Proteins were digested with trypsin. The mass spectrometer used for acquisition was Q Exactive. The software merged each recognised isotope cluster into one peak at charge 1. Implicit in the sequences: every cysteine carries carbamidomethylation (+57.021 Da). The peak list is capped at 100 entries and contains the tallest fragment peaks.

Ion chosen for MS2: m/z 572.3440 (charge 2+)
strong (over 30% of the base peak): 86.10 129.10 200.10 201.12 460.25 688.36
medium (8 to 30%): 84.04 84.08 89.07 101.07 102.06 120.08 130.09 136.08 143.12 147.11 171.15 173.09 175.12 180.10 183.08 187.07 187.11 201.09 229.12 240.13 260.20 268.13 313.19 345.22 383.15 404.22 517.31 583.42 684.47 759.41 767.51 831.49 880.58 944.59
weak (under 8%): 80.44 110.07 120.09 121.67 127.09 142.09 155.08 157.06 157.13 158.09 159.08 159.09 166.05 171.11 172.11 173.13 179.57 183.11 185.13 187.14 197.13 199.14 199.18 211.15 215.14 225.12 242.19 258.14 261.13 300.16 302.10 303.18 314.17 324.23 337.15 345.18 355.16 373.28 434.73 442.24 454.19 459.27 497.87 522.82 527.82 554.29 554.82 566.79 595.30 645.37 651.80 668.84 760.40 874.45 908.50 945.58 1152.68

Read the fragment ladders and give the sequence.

At charge 2+, a precursor m/z of 572.3440 gives a neutral mass of 1142.673 Da.

Reading from the C-terminal end, the y series starts at water plus a proton (19.018):
y1 147.11: +128.09 = K
y2 260.20: +113.09 = L/I
y3 373.28: +113.08 = L/I
y5 583.42: +210.14 = a gap that fits L/I + P (order open)
y6 684.47: +101.05 = T
y7 831.49: +147.02 = M(+15.99)
y8 944.59: +113.10 = L/I
Subtract the last y ion from the whole peptide (MH+): 199.09 = a gap that fits A + Q (order open)

b series | from N-terminus | start H+ (1.007):
b2 200.10: +199.09 = a gap that fits A + Q (order open)
b3 313.19: +113.09 = L/I

Together the steps give {199.09}LM(+15.99)T{210.14}LLK, with each open stretch written as its mass. I and L are not distinguished.

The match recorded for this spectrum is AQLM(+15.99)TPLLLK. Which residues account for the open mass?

AQ accounts for the 199.09 gap (calc. 199.096).
PL accounts for the 210.14 gap (calc. 210.137).
Whole peptide: calculated 1142.673 Da, measured 1142.673.

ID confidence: near certain, 99%
Fragment annotation:
* 84.04 = immonium Q-NH3
* 84.08 = immonium K-NH3
* 86.10 = immonium L/I
* 101.07 = immonium Q
* 129.10 = y1-H2O
* 130.09 = y1-NH3
* 147.11 = y1
* 172.11 = a2
* 183.08 = b2-NH3
* 200.10 = b2
* 242.19 = y2-H2O
* 260.20 = y2
* 313.19 = b3
* 324.23 = internal PLL
* 373.28 = y3
* 527.82 = y9-H2O++
* 583.42 = y5
* 684.47 = y6
* 831.49 = y7
* 880.58 = y8-CH4SO
* 944.59 = y8